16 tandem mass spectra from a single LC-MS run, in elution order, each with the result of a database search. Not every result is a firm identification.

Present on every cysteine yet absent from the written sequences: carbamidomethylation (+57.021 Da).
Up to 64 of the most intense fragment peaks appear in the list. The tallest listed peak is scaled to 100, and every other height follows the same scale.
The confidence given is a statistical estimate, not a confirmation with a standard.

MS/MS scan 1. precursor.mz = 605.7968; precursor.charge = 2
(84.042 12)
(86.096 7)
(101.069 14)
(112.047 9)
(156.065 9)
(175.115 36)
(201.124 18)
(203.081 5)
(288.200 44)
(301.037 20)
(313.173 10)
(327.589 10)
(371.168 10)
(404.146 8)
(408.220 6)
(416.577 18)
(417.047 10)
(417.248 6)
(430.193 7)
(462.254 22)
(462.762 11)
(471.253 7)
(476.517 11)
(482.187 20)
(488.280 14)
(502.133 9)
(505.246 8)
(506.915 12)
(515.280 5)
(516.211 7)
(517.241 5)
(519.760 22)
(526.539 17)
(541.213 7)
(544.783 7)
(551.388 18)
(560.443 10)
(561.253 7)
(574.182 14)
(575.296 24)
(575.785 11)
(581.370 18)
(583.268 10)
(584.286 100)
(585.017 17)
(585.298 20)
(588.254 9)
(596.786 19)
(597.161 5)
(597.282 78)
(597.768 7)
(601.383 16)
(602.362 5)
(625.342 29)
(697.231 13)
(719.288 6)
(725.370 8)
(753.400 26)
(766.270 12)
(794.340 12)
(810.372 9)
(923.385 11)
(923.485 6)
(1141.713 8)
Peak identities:
y2 +IR	288.200
y3 +E	417.248
y4 +A	488.280
y5 +H	625.342
y5^2	313.173
y6 +Q	753.400
y8^2 +GI	462.254
y9^2 +D	519.760
b7	794.340
b8 +E	923.385
y4-NH3	471.253
parent-H2O^2	596.786
parent-NH3^2	597.282
Imm-L/I	86.096
Imm-Q	101.069
Shortlist:
  [Carbamyl]-EDGIQHAEIR (90%)

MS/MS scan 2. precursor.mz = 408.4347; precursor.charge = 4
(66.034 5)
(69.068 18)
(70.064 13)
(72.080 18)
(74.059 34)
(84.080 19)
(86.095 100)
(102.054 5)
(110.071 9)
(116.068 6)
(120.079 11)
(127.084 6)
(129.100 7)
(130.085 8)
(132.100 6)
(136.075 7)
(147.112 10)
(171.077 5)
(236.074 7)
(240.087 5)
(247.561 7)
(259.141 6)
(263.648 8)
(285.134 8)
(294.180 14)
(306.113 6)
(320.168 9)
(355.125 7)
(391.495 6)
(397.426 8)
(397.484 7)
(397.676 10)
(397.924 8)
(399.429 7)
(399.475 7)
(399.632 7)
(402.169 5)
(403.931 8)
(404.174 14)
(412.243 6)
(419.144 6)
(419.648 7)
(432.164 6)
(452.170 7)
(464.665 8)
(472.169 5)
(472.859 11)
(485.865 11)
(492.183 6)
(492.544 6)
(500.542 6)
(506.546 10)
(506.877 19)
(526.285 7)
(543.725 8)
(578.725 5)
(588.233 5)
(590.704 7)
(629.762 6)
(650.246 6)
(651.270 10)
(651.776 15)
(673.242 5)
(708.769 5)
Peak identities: nothing assigned
Shortlist: unidentified

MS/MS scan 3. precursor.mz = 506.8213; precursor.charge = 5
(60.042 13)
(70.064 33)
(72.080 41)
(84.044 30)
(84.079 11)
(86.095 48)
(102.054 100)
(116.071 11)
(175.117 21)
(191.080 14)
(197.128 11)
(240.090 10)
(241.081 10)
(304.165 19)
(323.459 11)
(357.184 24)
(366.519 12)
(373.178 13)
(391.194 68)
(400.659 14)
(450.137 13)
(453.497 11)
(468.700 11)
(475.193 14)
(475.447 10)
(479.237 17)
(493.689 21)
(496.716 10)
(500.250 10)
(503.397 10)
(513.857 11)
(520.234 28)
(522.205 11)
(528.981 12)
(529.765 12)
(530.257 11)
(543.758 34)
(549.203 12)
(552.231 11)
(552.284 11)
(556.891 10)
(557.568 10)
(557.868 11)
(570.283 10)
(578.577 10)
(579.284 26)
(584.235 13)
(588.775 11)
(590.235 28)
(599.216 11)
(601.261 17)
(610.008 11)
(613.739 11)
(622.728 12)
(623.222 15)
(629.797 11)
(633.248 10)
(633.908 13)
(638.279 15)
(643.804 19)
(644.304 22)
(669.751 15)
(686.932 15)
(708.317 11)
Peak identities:
y1 +R	175.117
y2 +E	304.165
y3 +S	391.194
y4 +E	520.234
y6^2 +E[Cation:K]L	400.659
y8^2 +AD	493.689
y10^2 +EE	622.728
b3 +REA	357.184
b5 +DE	601.261
b8^2 +IRS	479.237
b9^2 +E	543.758
b10^2 +A	579.284
b11^2 +E	643.804
b12^2 +E	708.317
b16^3	633.248
y3-H2O	373.178
y9-H2O^2	549.203
y10-H2O^2	613.739
b5-NH3	584.235
b10-H2O^2	570.283
Imm-E-H2O	84.044
Imm-L/I	86.095
Imm-E	102.054
b11^2 M+1	644.304
Shortlist:
  READEIRSEAEEEADELESER plus a potassium ion in place of a proton (+37.956 Da), site not determined (90%)

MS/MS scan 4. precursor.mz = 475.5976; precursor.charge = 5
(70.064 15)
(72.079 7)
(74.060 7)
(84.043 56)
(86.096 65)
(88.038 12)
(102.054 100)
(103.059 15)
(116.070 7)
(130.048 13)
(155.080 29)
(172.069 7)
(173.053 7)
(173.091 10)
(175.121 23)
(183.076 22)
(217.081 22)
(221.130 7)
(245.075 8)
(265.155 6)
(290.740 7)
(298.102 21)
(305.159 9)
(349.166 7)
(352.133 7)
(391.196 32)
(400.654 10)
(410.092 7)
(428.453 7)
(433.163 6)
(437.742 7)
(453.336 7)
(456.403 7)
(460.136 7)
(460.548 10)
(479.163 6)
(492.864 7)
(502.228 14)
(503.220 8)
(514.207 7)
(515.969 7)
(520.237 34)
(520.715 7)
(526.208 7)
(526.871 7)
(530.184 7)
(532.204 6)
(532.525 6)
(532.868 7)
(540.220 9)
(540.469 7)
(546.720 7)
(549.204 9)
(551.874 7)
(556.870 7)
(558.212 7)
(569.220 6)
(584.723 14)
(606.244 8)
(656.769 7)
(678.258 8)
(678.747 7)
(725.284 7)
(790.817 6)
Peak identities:
y1 +R	175.121
y3 +SE	391.196
y4 +E	520.237
y6^2 +E[Cation:Ca]L	400.654
y9^2 +EAD	558.212
y15^3	606.244
y18^3 +DEI	725.284
y4-H2O	502.228
y9-H2O^2	549.204
y11-H2O^2	678.258
y11-NH3^2	678.747
b2-H2O	183.076
b3-H2O	298.102
b5-H2O	540.220
b6-NH3^2	349.166
a1	102.054
a2	173.091
int SE	217.081
int DE	245.075
Imm-E-H2O	84.043
Imm-L/I	86.096
Imm-D	88.038
a1 M+1	103.059
Shortlist:
  EADEIRSEAEEEADELESER and a calcium ion in place of two protons (+37.947 Da), position not fixed by the fragments (40%)

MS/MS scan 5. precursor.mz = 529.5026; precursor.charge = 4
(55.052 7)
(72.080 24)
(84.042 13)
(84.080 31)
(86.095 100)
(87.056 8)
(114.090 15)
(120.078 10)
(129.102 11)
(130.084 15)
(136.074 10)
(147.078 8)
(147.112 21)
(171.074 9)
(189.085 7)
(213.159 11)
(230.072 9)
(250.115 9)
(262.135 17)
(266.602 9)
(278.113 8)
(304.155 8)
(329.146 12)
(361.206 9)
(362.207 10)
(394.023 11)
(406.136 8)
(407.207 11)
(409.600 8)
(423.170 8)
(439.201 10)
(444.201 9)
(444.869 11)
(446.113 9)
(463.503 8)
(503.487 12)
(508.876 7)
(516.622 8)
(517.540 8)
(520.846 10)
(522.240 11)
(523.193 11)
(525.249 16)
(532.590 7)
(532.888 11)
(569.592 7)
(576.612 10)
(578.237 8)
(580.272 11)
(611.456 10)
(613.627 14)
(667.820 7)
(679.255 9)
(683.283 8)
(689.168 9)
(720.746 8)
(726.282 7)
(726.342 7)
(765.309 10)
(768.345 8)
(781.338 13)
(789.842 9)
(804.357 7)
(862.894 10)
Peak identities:
y1 +K	147.112
y2 +D	262.135
y3 +V	361.206
y12^2	726.342
y14^3 +SG	532.590
y15^2 +E	862.894
b2 +NY	278.113
y1-H2O	129.102
y1-NH3	130.084
y11-H2O^2	667.820
b10-H2O^2	578.237
a1	87.056
a2	250.115
parent-NH3^4	525.249
Imm-V	72.080
Imm-K-NH3	84.080
Imm-L/I	86.095
Imm-Y	136.074
Shortlist:
  NYIESGVDEKPEELLVDK + a calcium ion in place of two protons (+37.947 Da) (site open) (40%)

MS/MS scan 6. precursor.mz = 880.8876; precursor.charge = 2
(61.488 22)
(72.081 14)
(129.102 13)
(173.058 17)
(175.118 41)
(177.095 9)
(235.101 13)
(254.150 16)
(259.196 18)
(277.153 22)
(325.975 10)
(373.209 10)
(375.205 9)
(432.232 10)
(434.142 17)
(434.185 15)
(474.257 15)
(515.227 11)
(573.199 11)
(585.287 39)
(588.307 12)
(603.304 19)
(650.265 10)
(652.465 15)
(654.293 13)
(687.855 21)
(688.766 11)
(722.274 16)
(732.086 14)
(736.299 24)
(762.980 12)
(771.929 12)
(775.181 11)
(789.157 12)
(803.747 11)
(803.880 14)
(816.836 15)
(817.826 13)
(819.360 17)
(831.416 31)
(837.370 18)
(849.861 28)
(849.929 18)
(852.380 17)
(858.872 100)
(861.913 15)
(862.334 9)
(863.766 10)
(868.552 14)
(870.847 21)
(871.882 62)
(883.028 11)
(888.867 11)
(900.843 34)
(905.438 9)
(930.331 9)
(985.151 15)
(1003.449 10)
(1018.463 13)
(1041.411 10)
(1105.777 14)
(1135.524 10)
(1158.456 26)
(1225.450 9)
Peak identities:
y1 +R	175.118
y3 +AE	375.205
y4 +V	474.257
y5 +E	603.304
y7 +ID	831.416
y9 +GD	1003.449
b9	930.331
b11 +ID	1158.456
y5-H2O	585.287
y13-H2O^2	736.299
b3-H2O	254.150
parent-H2O^2	871.882
Imm-V	72.081
Shortlist:
  TLGFATEGDIDEVAER + a calcium ion in place of two protons (+37.947 Da) (site open) (30%)

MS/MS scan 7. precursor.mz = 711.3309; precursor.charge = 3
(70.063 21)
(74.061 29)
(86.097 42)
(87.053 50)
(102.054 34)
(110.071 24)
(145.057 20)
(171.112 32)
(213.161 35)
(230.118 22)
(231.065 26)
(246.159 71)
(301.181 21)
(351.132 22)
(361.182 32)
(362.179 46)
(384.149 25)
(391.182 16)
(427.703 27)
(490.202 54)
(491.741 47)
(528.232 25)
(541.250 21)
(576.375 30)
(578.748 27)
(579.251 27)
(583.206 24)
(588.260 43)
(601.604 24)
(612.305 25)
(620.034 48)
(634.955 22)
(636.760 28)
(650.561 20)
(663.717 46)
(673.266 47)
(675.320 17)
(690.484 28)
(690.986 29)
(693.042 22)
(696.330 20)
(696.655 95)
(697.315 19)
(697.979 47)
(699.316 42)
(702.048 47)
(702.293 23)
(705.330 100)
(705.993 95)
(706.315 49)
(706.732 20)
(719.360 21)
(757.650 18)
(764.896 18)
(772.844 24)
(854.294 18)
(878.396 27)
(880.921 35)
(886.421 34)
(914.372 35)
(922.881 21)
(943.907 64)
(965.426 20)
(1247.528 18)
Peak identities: nothing assigned
Shortlist: unidentified

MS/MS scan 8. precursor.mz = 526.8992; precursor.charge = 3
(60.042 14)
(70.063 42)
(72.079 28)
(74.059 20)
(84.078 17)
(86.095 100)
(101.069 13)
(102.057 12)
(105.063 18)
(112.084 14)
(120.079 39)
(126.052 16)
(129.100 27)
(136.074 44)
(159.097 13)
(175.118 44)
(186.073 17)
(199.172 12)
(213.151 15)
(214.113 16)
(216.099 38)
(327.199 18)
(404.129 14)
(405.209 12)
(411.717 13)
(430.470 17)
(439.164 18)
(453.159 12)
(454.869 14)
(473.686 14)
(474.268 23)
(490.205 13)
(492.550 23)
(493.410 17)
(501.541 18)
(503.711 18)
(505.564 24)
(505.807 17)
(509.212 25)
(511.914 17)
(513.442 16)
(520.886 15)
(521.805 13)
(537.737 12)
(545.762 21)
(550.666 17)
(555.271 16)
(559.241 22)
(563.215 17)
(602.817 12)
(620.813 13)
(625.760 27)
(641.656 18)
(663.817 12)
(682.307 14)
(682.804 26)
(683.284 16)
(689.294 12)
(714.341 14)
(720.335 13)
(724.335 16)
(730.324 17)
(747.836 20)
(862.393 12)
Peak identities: nothing assigned
Shortlist: no reliable match

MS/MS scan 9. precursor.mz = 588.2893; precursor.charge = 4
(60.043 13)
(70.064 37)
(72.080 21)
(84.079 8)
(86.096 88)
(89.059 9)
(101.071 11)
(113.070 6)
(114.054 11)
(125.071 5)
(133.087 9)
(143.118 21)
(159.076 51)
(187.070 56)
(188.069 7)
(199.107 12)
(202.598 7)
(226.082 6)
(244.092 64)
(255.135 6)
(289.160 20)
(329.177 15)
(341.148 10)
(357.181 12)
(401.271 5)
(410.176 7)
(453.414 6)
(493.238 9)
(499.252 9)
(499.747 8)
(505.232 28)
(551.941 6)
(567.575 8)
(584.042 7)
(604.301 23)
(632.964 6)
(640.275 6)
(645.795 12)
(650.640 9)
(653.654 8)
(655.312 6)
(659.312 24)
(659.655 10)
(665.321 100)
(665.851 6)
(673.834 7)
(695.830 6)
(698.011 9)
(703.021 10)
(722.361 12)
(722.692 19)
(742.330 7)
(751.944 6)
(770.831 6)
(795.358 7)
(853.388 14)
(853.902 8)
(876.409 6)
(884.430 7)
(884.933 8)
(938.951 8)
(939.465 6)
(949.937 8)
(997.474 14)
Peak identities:
y2 +NR	289.160
y3^2 +D	202.598
y4 +T	505.232
y5 +V	604.301
y8 +GSQ	876.409
y16^2	884.430
y18^2 +PE	997.474
b2 +DA	187.070
b3 +G	244.092
b4 +L	357.181
b3-H2O	226.082
a2	159.076
int VE[Cation:K]II	493.238
Imm-S	60.043
Imm-P	70.064
Imm-V	72.080
Imm-L/I	86.096
Imm-Q	101.071
y16^2 M+1	884.933
Shortlist:
  DAGLPENITVEIIAGSQVTDNR and a potassium ion in place of a proton (+37.956 Da), position not fixed by the fragments (40%)

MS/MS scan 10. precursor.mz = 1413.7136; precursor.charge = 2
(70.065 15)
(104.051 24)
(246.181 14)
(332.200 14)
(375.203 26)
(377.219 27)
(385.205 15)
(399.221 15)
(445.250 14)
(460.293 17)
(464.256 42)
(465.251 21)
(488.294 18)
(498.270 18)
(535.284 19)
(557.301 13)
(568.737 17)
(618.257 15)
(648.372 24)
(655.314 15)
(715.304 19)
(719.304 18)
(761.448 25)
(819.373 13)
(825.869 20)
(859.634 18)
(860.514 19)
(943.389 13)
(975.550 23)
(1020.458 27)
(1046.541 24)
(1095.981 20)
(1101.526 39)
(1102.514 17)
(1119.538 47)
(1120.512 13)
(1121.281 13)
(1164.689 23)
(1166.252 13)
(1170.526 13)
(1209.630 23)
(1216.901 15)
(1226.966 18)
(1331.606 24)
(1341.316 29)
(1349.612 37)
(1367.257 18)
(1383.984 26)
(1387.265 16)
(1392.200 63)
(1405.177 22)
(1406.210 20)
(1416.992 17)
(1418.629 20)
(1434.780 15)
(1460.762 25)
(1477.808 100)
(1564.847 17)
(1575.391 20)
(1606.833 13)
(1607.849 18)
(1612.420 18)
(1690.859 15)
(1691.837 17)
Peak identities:
y2 +VK	246.181
y3 +M	377.219
y4 +S	464.256
y5 +A	535.284
y6 +L	648.372
y7 +I	761.448
y8 +V	860.514
y9 +D	975.550
y13	1477.808
y14 +E	1606.833
b3 +FAI	332.200
b5 +GV	488.294
b10	1020.458
b11 +V	1119.538
b13 +TE	1349.612
y13-NH3	1460.762
y15-NH3	1690.859
b11-H2O	1101.526
b11-NH3	1102.514
b13-H2O	1331.606
a5	460.293
parent-NH3^2	1405.177
int IGVD	385.205
int ADVI	399.221
Imm-P	70.065
Imm-M	104.051
y14 M+1	1607.849
Shortlist:
  FAIGVDSDQSVTEPK[Carbamyl]YADVILASMVK (90%)

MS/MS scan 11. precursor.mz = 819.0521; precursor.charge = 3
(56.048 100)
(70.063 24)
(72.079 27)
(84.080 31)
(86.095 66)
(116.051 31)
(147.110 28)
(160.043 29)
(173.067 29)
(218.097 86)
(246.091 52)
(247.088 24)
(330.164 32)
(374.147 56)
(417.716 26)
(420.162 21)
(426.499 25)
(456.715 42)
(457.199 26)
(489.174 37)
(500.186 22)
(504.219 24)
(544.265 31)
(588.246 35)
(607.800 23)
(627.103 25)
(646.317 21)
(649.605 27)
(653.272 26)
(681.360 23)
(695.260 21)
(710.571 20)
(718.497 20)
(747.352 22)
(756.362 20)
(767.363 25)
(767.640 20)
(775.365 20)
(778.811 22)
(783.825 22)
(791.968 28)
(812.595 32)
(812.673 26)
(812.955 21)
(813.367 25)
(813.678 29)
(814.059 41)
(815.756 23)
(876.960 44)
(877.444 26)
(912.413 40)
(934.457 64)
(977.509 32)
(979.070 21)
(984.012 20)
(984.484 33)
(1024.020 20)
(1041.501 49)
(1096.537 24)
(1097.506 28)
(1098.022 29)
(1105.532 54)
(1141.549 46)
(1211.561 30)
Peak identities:
y6	646.317
y7 +E	775.365
y8 +H	912.413
y8^2	456.715
y10 +AI	1096.537
y11 +D	1211.561
y17^2	934.457
y19^2 +DV	1041.501
y20^2 +Q	1105.532
b2 +[Carbamyl]-MA	246.091
b3 +Q	374.147
b4 +D	489.174
b5 +V	588.246
a2	218.097
parent-NH3^3	813.367
int LES	330.164
Imm-V	72.079
Imm-L/I	86.095
Shortlist:
  [Carbamyl]-MAQDVDLESLVDAIHEVADEGR (40%)

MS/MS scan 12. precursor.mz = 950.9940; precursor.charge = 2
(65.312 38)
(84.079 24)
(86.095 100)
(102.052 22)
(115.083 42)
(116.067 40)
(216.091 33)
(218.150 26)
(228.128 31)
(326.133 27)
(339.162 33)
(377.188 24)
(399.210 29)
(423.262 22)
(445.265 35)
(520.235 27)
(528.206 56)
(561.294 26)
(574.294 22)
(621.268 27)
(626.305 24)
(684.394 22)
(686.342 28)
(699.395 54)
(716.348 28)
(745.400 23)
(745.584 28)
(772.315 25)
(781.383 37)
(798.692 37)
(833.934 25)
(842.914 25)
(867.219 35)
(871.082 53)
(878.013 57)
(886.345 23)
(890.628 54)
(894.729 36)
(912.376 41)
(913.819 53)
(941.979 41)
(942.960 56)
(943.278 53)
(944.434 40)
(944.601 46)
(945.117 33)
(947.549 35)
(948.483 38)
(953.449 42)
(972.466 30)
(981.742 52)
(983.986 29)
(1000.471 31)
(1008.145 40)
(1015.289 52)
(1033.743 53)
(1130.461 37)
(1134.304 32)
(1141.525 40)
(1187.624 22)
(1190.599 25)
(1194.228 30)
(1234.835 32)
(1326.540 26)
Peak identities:
y2 +AK	218.150
y15^2	833.934
b5	528.206
parent-H2O^2	941.979
Imm-K-NH3	84.079
Imm-L/I	86.095
Shortlist:
  FSGVDLIEFALNQNLAK with a sodium ion in place of a proton (+21.982 Da) (unlocalised) (25%)

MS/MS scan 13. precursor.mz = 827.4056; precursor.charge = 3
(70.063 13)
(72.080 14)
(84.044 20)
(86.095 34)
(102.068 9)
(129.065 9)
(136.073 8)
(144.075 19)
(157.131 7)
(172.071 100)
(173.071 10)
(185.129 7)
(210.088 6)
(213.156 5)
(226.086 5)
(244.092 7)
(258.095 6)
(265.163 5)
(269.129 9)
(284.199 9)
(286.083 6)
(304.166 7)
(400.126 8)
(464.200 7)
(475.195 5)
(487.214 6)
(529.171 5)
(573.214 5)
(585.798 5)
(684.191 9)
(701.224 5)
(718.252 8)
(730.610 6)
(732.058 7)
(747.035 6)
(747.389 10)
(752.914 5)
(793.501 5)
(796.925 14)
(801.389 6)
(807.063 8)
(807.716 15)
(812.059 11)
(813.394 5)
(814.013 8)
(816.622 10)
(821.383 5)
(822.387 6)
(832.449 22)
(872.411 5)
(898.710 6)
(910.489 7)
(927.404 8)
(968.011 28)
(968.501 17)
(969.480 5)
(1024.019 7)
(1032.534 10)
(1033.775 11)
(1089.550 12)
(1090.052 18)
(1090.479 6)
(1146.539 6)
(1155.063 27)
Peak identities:
y2 +ER	304.166
y7	927.404
y7^2	464.200
y12^2	747.389
y13^2 +V	796.925
y14^2 +A	832.449
y16^2 +GV	910.489
y17^2 +D	968.011
y18^2 +E	1032.534
y19^2 +N	1089.550
y20^2 +M	1155.063
b1 +[Carbamyl]-Q	172.071
b6	718.252
y18-NH3^2	1024.019
y20-NH3^2	1146.539
b2-NH3	286.083
b3-NH3	400.126
b4-NH3	529.171
b6-NH3	701.224
a1	144.075
int NE	244.092
Imm-V	72.080
Imm-E-H2O	84.044
Imm-L/I	86.095
y19^2 M+1	1090.052
Shortlist:
  [Carbamyl]-QMNEDGVAVILNLLGEHYHER (80%)

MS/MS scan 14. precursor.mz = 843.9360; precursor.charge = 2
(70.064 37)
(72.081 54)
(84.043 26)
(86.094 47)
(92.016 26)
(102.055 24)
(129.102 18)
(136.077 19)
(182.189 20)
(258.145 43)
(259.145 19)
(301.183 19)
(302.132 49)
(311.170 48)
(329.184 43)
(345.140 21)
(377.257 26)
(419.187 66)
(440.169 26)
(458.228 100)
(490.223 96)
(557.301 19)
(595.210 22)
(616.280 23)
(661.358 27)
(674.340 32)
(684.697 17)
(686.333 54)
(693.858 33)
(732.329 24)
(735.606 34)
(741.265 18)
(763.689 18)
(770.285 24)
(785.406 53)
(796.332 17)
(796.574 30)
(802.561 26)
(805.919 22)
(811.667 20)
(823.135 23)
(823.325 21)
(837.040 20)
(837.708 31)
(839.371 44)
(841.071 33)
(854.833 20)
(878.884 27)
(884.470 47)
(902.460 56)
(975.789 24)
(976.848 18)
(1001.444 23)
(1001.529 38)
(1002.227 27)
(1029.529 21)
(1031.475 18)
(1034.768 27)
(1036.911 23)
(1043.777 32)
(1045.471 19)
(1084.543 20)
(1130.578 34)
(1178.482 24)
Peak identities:
y3 +EDR	419.187
y4 +A	490.223
y6 +AL	674.340
y8 +VE	902.460
y9 +V	1001.529
y10 +E	1130.578
b2 +[Carbamyl]-LT	258.145
b3 +A	329.184
b4 +E	458.228
b5 +V	557.301
b6 +E	686.333
b7 +V	785.406
b8 +V	884.470
b10 +EA	1084.543
b3-H2O	311.170
a1	129.102
a3	301.183
int TAE	302.132
Imm-V	72.081
Imm-L/I	86.094
Imm-E	102.055
Shortlist:
  [Carbamyl]-LTAEVEVVEALAEDR (90%)

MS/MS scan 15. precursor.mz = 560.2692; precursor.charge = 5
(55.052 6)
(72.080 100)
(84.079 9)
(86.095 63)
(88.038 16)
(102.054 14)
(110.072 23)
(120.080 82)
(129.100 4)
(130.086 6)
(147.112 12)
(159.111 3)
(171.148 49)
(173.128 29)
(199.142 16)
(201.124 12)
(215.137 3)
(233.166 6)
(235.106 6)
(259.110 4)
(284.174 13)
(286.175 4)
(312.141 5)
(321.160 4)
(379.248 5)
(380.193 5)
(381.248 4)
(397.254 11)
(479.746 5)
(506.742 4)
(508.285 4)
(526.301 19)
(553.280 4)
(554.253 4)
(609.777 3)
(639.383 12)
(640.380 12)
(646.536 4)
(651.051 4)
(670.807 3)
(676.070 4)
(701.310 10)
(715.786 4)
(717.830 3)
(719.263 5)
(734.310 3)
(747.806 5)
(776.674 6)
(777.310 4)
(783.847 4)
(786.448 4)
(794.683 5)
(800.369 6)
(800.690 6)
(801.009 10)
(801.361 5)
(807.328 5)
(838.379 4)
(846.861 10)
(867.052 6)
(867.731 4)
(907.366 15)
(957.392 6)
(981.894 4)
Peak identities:
y1 +K	147.112
y2 +H	284.174
y3 +L	397.254
y4 +E	526.301
y5 +I	639.383
y6 +F	786.448
y8^2 +GD	479.746
y9^2 +F	553.280
y19^3	776.674
y20^3 +A	800.369
y22^3 +SL	867.052
b2 +VV	199.142
b3 +S	286.175
b13^2	717.830
b15^2 +EE	846.861
y1-NH3	130.086
y4-H2O	508.285
b4-H2O	381.248
a2	171.148
int SL-CO	173.128
int SL	201.124
int ELH	380.193
Imm-V	72.080
Imm-L/I	86.095
Imm-D	88.038
Imm-E	102.054
Imm-H	110.072
Imm-F	120.080
Shortlist:
  VVSLADIFEHVEGEEFGDFIELHK with a calcium ion in place of two protons (+37.947 Da) (unlocalised) (90%)

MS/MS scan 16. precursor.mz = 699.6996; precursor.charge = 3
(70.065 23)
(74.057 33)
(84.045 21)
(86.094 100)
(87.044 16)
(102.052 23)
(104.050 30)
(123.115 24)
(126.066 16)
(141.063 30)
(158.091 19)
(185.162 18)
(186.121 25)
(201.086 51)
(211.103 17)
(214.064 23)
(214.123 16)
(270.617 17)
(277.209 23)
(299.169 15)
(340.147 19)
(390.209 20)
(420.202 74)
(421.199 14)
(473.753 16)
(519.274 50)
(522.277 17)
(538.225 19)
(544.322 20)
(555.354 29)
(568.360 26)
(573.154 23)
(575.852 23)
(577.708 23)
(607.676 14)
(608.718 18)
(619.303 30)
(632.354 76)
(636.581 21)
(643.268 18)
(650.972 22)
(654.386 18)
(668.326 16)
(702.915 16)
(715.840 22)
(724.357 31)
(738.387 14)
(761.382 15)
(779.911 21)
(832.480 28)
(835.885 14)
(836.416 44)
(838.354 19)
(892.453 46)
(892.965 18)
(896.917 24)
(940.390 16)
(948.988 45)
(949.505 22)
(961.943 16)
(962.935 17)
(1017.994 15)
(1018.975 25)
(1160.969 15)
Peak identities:
y4	420.202
y5 +V	519.274
y6 +L	632.354
y8 +TV	832.480
y16^2	892.453
y17^2 +L	948.988
b2 +AE	201.086
b6	654.386
y1-NH3	158.091
y9-NH3^2	473.753
Imm-E-H2O	84.045
Imm-L/I	86.094
Imm-M	104.050
Shortlist:
  AELLNLTVEEMTVLVGGMR, carrying a sodium ion in place of a proton (+21.982 Da) at an undetermined site (40%)

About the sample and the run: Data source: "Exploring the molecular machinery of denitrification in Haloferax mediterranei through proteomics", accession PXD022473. The sample was obtained from Haloferax mediterranei ATCC 33500. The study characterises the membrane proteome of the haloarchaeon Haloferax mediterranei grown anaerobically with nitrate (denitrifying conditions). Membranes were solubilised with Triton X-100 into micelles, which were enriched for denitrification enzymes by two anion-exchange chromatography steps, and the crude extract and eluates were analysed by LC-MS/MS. Conditions of this sample: strain: R-4 (ATCC 33500); material: membrane fraction (detergent micelles); genotype: wild type; treatment: anaerobic with 50 mM nitrate (denitrifying); time: 6 days anaerobic incubation; medium: 20% salt water with 0.5% yeast extract; extract: Triton X-100 solubilised membrane proteins; method: reversed-phase peptide LC, positive ESI QTOF, Auto MS/MS. The protein sample was treated with trypsin for digestion. Spectra were acquired by CID fragmentation.